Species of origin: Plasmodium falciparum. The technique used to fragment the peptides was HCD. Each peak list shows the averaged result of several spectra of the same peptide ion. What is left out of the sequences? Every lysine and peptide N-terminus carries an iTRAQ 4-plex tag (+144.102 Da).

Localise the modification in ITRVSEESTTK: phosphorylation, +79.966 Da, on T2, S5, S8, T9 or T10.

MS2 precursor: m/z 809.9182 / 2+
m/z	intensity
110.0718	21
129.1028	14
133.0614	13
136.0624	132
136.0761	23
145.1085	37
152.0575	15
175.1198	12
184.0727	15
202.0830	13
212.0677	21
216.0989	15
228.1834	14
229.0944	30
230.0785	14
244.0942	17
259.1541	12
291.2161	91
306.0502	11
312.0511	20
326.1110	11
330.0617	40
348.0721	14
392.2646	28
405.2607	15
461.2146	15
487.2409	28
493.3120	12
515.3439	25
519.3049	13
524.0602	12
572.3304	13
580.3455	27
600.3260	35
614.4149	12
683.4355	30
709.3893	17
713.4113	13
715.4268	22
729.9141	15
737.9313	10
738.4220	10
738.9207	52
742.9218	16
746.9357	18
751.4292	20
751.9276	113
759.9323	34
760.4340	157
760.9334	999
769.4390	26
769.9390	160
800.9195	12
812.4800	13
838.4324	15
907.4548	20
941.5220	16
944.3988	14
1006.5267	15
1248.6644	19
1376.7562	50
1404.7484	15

The site is S5: ITRVS(ph)EESTTK. S5, not T2, is consistent with b3 at 515.3439 and b4 at 614.4149. The site that agrees with y4 at 580.3455, y5 at 709.3893 and y6 at 838.4324 is S5 and not S8. The fragment evidence, y4 at 580.3455, y5 at 709.3893 and y6 at 838.4324, agrees with S5 but not with T9.

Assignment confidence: almost certain
Fragment ions: 291.2161 = y1, 392.2646 = y2, 493.3120 = y3, 580.3455 = y4, 709.3893 = y5, 838.4324 = y6, 515.3439 = b3, 614.4149 = b4, 907.4548 = y7-H3PO4, 1006.5267 = y8-H3PO4, 683.4355 = b5-H3PO4, 812.4800 = b6-H3PO4, 941.5220 = b7-H3PO4, 760.9334 = precursor-H3PO4²⁺, 800.9195 = precursor-H2O²⁺, 145.1085 = tag ion